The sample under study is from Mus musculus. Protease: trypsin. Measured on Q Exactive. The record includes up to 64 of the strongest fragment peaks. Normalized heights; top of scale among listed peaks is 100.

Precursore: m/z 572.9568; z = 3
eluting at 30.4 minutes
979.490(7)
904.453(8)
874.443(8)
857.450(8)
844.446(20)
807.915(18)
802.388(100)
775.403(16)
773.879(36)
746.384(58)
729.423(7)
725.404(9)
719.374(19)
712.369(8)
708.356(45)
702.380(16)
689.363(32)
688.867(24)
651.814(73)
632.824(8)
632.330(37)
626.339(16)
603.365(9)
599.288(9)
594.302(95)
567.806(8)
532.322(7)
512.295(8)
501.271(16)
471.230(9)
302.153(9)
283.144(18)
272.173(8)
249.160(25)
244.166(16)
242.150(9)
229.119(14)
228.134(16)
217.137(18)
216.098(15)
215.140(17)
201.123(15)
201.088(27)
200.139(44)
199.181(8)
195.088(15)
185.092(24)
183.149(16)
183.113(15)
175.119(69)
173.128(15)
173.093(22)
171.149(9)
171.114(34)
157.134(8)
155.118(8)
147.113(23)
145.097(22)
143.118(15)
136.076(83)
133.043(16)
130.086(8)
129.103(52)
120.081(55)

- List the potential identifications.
  1) IGMIDGEC(cam)VVNPTRR [0.99]

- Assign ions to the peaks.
  immonium C(cam): 133.043
a2: 143.118
b2: 171.114
y1: 175.119
b3: 302.153
y8²⁺: 501.271
y4-NH3: 512.295
y10²⁺: 594.302
y5-NH3: 626.339
y11²⁺: 651.814
y12²⁺: 708.356
y6-NH3: 725.404
y13²⁺: 773.879
y14²⁺: 802.388

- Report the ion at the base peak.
  The ion y14²⁺ gives the peak at m/z 802.388; it corresponds to the last 14 residues (GMIDGECVVNPTRR), charge 2+.

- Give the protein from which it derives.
  Polyribonucleotide nucleotidyltransferase 1, mitochondrial (Pnpt1, Q8K1R3), residues 193 to 207.

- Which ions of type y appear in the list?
  y1, y8, y10, y11, y12, y13 and y14.